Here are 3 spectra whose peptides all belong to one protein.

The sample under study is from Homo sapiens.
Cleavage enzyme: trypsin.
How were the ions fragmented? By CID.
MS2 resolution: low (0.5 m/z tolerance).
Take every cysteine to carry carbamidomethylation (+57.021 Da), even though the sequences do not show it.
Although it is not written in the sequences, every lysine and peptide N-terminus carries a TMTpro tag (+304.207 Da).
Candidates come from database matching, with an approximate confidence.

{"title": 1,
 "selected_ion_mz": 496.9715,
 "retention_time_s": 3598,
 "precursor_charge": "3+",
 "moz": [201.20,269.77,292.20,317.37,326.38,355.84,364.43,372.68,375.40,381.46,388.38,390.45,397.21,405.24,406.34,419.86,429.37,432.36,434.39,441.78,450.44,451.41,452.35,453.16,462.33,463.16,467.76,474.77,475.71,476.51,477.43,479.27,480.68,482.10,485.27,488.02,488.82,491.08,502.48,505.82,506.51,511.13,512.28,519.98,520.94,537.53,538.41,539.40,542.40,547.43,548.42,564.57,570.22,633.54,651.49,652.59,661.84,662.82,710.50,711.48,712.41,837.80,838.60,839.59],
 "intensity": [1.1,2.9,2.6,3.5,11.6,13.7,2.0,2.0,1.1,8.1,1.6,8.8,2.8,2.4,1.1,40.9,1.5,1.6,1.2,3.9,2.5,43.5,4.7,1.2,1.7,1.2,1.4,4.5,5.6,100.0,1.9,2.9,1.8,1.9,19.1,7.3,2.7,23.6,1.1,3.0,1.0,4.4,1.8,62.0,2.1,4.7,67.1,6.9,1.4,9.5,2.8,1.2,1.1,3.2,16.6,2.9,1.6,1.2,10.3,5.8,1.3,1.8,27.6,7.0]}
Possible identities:
#1 ELYQLSK, 0.99
Fragment annotation: 269.77 [y2^2] | 326.38 [y3^2] | 355.84 [b3^2] | 381.46 [y4-H2O^2] | 390.45 [y4^2] | 419.86 [b4^2] | 451.41 [y1] | 452.35 [y1 13C] | 476.51 [b5^2] | 491.08 [p-H2O^3] | 519.98 [b6^2] | 538.41 [y2] | 539.40 [y2 13C] | 547.43 [b2] | 548.42 [b2 13C] | 633.54 [y3-H2O] | 651.49 [y3] | 652.59 [y3 13C] | 710.50 [b3] | 711.48 [b3 13C] | 838.60 [b4] | 839.59 [b4 13C]

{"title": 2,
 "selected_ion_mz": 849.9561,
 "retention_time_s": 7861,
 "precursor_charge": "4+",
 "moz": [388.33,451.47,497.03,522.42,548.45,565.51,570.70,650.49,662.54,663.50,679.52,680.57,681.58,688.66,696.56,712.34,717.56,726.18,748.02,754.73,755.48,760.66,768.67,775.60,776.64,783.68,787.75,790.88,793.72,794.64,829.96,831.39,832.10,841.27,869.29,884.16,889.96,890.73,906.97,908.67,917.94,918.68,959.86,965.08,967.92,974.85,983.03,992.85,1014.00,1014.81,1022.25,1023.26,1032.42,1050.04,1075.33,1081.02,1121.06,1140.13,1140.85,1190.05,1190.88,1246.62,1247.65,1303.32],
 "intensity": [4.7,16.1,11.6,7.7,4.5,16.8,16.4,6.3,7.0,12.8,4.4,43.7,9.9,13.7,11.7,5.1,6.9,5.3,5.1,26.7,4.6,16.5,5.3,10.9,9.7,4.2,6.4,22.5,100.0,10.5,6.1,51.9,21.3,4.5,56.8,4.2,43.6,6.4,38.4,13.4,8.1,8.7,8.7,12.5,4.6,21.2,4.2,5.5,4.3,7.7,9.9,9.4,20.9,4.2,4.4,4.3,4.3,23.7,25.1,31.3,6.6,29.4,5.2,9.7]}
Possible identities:
#1 DYIPQAFPGGHSM(ox)ILDSEVLLIDNK, 0.99
Fragment annotation: 451.47 [y1] | 548.45 [y2-NH3] | 565.51 [y2] | 570.70 [b7^2] | 662.54 [y3-H2O] | 663.50 [y3-NH3] | 680.57 [y3] | 681.58 [y3 13C] | 696.56 [b3] | 775.60 [b4-H2O or y4-H2O] | 793.72 [y4] | 794.64 [y4 13C] | 869.29 [y21^3] | 917.94 [b14^2] | 974.85 [b15^2] | 1032.42 [b16^2] | 1140.13 [b18^2] | 1190.05 [b19^2] | 1246.62 [b20^2]

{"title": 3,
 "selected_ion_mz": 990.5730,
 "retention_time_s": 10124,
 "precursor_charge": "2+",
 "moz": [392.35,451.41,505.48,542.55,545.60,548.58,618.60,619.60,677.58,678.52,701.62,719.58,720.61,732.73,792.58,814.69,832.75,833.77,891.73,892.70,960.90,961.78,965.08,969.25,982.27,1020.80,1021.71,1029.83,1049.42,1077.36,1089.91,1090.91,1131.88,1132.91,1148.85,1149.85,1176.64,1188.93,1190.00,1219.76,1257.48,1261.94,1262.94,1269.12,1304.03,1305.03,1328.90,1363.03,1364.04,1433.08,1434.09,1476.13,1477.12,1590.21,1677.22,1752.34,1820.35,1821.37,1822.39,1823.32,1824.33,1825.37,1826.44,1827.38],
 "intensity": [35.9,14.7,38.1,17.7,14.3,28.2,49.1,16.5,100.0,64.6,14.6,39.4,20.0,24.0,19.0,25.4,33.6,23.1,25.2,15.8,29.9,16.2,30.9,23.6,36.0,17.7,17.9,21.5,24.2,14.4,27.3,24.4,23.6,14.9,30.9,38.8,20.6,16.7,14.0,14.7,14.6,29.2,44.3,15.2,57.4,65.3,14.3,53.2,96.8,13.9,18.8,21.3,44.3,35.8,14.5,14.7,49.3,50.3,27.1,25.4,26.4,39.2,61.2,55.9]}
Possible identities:
#1 SLLTIQEVDEFLLR, 0.99
Fragment annotation: 392.35 [b1] | 505.48 [b2] | 548.58 [y4] | 618.60 [b3] | 619.60 [b3 13C] | 677.58 [y5] | 701.62 [b4-H2O] | 719.58 [b4] | 720.61 [b4 13C] | 792.58 [y6] | 814.69 [b5-H2O] | 832.75 [b5] | 833.77 [b5 13C] | 891.73 [y7] | 892.70 [y7 13C] | 960.90 [b6] | 961.78 [b6 13C] | 1020.80 [y8] | 1089.91 [b7] | 1148.85 [y9] | 1188.93 [b8] | 1190.00 [b8 13C] | 1261.94 [y10] | 1304.03 [b9] | 1363.03 [y11] | 1433.08 [b10] | 1476.13 [y12]

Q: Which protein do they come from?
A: DNA ligase 3 (LIG3, P49916).

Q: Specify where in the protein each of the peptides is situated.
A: SLLTIQEVDEFLLR (370-383), DYIPQAFPGGHSMILDSEVLLIDNK (543-567), ELYQLSK (827-833).

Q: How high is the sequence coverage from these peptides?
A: Coverage by residue: 46 of 1009 (5%).